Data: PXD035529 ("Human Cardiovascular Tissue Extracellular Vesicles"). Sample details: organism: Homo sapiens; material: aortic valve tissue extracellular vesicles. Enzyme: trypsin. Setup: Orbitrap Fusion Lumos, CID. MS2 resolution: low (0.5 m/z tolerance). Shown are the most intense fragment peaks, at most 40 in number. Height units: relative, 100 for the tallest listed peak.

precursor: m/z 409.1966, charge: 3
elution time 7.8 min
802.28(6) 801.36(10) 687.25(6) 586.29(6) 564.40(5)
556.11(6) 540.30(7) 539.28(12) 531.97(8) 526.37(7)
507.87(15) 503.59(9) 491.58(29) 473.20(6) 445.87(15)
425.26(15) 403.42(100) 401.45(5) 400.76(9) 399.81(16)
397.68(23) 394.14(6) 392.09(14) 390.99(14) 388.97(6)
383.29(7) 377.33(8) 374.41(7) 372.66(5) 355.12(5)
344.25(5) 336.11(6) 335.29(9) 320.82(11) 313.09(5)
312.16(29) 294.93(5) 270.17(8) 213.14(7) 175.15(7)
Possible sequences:
1. M(+31.99)GDHLTNLHR - fairly high
Formula: C49H80N18O17S; Monoisotopic mass: 1224.5670 Da; Intensity explained: 63%; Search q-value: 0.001; From protein: Ferritin light chain (FTL, P02792); Species: Homo sapiens; Precursor neutral mass: 1224.568 Da
Peak identities: 175.15 y1, 213.14 y3^2, 270.17 y4^2, 312.16 y2, 320.82 y5^2, 335.29 b6-H2O^2, 344.25 b6^2, 377.33 y6^2, 392.09 b7-H2O^2, 403.42 precursor-H2O^3, 425.26 y3, 445.87 y7^2, 473.20 b4, 503.59 y8^2, 526.37 b9^2, 531.97 y9^2, 539.28 y4, 586.29 b5, 687.25 b6, 801.36 b7, 802.28 b7 iso1